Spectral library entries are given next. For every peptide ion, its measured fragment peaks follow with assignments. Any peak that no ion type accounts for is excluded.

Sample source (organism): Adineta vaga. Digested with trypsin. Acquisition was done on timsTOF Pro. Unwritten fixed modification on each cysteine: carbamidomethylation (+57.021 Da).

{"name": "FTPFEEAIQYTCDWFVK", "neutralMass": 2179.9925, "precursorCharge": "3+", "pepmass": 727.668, "masses": [374.171, 393.250, 503.214, 574.252, 579.329, 614.778, 687.336, 694.359, 733.324, 751.329, 804.351, 822.369, 854.387, 917.438, 935.450, 955.435, 966.955, 1063.503, 1118.497, 1229.522, 1246.550], "heights": [339, 101, 185, 753, 443, 173, 460, 202, 160, 177, 305, 597, 778, 177, 187, 596, 188, 138, 1000, 103, 295], "label": ["internal PFE", "y3", "internal PFEE", "internal PFEEA", "y4", "y9-H2O(2+)", "internal PFEEAI", "y5", "b6-H2O", "b6", "b7-H2O", "b7", "y6", "b8-H2O", "b8", "y7", "y15(2+)", "b9", "y8", "y9-NH3", "y9"]}
Posterior probability: 0.99

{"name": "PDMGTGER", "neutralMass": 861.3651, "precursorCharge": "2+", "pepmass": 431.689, "masses": [213.089, 251.122, 344.131, 361.188, 444.226, 445.206, 462.233, 501.237, 502.229, 519.253, 632.278, 633.261, 650.293, 747.304, 748.287, 765.318], "heights": [19, 19, 41, 39, 30, 38, 40, 19, 48, 535, 31, 32, 857, 70, 19, 1000], "label": ["b2", "y5-H2O(2+)", "b3", "y3", "y4-H2O", "y4-NH3", "y4", "y5-H2O", "y5-NH3", "y5", "y6-H2O", "y6-NH3", "y6", "y7-H2O", "y7-NH3", "y7"]}
Posterior probability: 0.99